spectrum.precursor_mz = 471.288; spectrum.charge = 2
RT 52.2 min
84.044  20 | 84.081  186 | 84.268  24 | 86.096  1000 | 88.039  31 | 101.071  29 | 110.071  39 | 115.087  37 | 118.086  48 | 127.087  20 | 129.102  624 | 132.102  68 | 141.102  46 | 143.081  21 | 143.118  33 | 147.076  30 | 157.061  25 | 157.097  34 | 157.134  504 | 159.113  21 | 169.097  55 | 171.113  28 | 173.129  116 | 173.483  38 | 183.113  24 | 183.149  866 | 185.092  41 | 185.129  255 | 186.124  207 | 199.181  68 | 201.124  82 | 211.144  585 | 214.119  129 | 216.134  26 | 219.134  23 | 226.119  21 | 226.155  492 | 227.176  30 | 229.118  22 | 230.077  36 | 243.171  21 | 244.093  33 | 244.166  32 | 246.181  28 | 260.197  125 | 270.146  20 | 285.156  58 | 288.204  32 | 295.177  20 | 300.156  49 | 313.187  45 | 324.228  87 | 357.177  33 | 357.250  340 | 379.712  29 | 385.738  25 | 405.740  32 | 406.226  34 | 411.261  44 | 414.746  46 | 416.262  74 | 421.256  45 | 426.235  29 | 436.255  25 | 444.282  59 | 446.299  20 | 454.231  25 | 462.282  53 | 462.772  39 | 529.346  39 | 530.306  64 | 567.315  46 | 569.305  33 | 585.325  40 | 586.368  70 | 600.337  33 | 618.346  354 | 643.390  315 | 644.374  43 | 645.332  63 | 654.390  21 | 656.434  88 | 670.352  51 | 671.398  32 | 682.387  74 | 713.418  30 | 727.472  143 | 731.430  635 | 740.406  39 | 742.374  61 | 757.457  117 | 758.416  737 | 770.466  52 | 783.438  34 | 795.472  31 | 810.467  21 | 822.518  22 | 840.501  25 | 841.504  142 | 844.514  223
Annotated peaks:
132.102	y1+
260.197	y2+
357.250	y3+
444.282	y4+
618.346	y6+
731.430	y7+
844.514	y8+
211.144	b2+
324.228	b3+
411.261	b4+
585.325	b6+
810.467	b8+
405.740	b8++
243.171	y2-NH3+
600.337	y6-H2O+
713.418	y7-H2O+
567.315	b6-H2O+
183.149	a2+
462.282	p-H2O++
462.772	p-NH3++
157.097	SP-CO internal
173.129	IS-CO internal
183.113	IS-H2O internal
185.092	SP internal
199.181	LI-CO internal
201.124	IS internal
226.155	PK internal
227.176	LI internal
295.177	SPK-H2O internal
313.187	SPK internal
84.081	imm. K-NH3
86.096	imm. L/I
Proposed peptide: PLISSSPKL
Confidence: very high
Runners-up: n/a
Mods: none; Molecular formula: C43H76N10O13; Explained intensity: 52%; Backbone bonds with an ion: 8 of 8; From protein: Exocyst complex component 5 (EXOC5, O00471); Protein positions: 506-514; Observed mass: 940.561 Da; Order taken from the database: none
Probably mixed in: ALDGGLQRL, charge 2, m/z 471.77; its peaks: b2+ 185.129, y2+ 288.204, b3+ 300.156, b4+ 357.177, y3+ 416.262, y4+ 529.346, y5+ 586.368, y6+ 643.390, y7+ 758.416

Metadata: The sample comes from Homo sapiens. Conditions of this sample: run type: fraction series; strain: SK-N-MC expressing HLA-A*02:01; material: cells; health: Ewing sarcoma; treatment: interferon gamma; dose: 100 IU/mL; time: 24 h; extract: HLA class I peptides (bb7.2 immunoprecipitation); fraction: 8. The experiment did not involve protease digestion of the sample. For these measurements the instrument was Orbitrap Fusion and fragmentation was done by HCD.